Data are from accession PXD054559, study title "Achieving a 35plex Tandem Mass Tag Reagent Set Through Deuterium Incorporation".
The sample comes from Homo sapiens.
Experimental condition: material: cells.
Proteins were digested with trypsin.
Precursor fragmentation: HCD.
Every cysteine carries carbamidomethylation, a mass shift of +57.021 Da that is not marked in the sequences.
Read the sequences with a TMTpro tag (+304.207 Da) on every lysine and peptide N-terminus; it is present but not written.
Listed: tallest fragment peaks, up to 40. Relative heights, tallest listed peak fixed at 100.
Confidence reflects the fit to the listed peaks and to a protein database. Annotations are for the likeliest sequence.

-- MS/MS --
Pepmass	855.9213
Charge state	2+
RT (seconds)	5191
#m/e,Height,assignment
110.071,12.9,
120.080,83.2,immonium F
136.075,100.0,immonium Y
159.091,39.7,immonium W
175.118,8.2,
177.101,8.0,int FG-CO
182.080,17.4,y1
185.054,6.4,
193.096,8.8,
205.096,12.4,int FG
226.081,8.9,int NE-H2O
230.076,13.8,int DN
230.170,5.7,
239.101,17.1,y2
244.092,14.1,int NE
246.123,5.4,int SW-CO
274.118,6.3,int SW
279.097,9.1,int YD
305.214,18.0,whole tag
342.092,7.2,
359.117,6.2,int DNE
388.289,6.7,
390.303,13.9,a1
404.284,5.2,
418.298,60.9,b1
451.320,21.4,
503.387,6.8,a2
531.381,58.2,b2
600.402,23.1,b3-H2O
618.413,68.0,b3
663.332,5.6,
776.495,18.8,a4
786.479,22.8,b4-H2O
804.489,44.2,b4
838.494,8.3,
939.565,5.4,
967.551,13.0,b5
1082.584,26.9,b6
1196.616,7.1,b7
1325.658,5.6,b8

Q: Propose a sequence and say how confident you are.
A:
* LISWYDNEFGY (99%)

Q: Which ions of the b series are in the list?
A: b1, b2, b3, b4, b5, b6, b7 and b8.

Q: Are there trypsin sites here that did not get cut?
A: No site was missed.